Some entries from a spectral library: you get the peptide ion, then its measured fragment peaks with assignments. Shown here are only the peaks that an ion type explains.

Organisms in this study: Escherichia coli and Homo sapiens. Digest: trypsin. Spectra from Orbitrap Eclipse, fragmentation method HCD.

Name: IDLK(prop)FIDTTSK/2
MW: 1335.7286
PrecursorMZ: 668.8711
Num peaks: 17
120.081 136 imm. F
129.102 215 y1-18
147.113 212 y1
201.124 320 a2
229.118 332 b2
234.145 111 y2
335.193 93 y3
413.240 211 int. DLK(prop)
436.241 196 y4
498.275 131 y8^2
551.268 290 y5
554.818 88 y9^2
664.352 339 y6
811.420 999 y7
995.540 627 y8
1108.624 160 y9
1223.651 178 y10
Chance of being right: 90%